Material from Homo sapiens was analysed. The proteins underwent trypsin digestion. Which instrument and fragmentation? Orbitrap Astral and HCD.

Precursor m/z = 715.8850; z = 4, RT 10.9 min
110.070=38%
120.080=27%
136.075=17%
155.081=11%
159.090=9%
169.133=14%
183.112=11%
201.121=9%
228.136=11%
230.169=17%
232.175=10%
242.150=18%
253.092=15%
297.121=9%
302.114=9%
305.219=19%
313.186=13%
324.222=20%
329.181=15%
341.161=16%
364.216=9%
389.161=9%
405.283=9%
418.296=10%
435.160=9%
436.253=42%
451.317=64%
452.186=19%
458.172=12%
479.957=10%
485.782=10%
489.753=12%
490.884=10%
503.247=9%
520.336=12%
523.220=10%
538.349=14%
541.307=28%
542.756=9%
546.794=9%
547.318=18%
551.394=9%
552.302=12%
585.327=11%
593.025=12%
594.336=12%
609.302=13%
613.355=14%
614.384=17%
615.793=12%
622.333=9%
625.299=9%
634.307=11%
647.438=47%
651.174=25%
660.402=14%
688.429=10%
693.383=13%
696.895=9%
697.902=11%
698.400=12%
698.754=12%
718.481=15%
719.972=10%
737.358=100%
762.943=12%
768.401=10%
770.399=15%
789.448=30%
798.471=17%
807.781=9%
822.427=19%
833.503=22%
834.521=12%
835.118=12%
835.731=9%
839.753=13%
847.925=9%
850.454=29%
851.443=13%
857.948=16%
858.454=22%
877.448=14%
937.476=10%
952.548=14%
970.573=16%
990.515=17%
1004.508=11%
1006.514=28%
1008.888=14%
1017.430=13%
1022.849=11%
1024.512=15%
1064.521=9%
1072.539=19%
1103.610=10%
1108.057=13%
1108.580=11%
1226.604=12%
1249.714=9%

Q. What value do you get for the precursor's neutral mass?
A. Mass (neutral) 2859.511 Da, computed as (m/z − 1.00728) × 4.

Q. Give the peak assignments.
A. {"y(1) +K(+304.21)": 451.317, "y(3) +PV": 647.438, "y(3)++": 324.222, "y(4) +A": 718.481, "y(5) +D": 833.503, "y(6) +H": 970.573, "y(6)++": 485.782, "y(8)++ +AQ": 585.327, "b(1) +(+304.21)-M": 436.253, "b(2) +W": 622.333, "b(3) +D": 737.358, "b(4) +L": 850.454, "b(5) +S": 937.476, "b(6) +S": 1024.512, "y(6)-H2O": 952.548, "y(7)-NH3++": 541.307, "y(10)-H2O++": 696.895, "y(12)-NH3++": 789.448, "b(6)-H2O": 1006.514, "a(2)": 594.336, "internal QAI": 313.186, "internal AQHD": 452.186, "Imm-H": 110.070, "Imm-W": 159.090}

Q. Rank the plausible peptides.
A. (+304.21)-MWDLSSNQAIQIAQHDAPVK(+304.21) (0.99)

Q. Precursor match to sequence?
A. The deviation from the calculated m/z of 715.8872 is -3.1 ppm.